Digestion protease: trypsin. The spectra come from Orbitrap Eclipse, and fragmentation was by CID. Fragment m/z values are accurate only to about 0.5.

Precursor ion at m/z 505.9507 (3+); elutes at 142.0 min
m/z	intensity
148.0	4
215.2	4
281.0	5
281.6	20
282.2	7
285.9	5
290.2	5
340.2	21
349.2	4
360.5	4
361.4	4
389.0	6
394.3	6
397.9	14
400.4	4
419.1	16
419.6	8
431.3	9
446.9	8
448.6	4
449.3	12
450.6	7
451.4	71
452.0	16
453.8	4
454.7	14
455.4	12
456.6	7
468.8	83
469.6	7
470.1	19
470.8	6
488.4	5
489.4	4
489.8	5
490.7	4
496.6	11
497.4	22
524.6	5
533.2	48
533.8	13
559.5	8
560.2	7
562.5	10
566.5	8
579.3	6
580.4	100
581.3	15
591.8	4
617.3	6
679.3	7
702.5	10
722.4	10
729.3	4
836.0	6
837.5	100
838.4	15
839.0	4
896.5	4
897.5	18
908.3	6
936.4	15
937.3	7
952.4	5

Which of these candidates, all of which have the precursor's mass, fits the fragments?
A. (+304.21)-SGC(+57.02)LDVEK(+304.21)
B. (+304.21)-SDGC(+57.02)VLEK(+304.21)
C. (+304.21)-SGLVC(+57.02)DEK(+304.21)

Select A ((+304.21)-SGC(+57.02)LDVEK(+304.21)).

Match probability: 99%
Ions assigned: {"451.4": "y1", "580.4": "y2", "340.2": "y3++", "397.9": "y4++", "454.7": "y5++", "449.3": "b2", "722.4": "b4", "837.5": "b5", "419.1": "b5++", "936.4": "b6", "468.8": "b6++", "533.2": "b7++", "431.3": "b2-H2O", "838.4": "b5 iso1", "937.3": "b6 iso1"}